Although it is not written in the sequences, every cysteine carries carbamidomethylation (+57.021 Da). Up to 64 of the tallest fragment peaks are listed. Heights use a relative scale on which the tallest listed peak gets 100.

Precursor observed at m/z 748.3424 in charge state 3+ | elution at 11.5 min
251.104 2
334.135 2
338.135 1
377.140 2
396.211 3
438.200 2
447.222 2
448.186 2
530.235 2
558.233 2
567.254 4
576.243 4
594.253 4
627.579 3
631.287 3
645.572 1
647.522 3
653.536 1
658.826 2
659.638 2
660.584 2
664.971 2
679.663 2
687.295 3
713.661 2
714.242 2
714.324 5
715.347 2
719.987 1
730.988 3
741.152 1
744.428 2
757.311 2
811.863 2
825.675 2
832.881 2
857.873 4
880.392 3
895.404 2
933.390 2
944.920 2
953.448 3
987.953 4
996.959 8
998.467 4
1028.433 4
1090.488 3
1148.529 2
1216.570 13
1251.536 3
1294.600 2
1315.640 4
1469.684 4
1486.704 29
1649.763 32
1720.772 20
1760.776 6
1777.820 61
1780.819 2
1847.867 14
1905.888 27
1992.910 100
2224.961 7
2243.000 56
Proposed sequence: SYSGAGAYGNVHSNSGSRSAASR
Estimated confidence: 90%
Modified residues: none | Elemental formula: C90H139N33O35 | Error: -2.6 ppm | From protein: Fibroin 2A (A0A8K1SRZ6) | Measured neutral mass: 2242.005 Da | Residues the ladder does not order: S1-Y2, G4-A5, G6-A7, H12-S13, N14-S15, G16-R23
Fragment annotation:
1992.910,y21
1777.820,y18
2243.000,precursor
1649.763,y16
1486.704,y15
1905.888,y20
1216.570,y12
996.959,y21++
1760.776,y18-NH3
594.253,b7
576.243,b7-H2O
1315.640,y13
987.953,y21-H2O++
1469.684,y15-NH3
396.211,y8++
1251.536,b13
953.448,y20++
448.186,b5-H2O
944.920,y20-NH3++
715.347,y14++
377.140,b4-H2O
251.104,b2
757.311,b8
338.135,b3

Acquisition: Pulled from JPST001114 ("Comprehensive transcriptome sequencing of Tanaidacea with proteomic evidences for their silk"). Organism of origin: Zeuxo ezoensis. Proteins were subjected to digestion with trypsin. Measured on timsTOF Pro.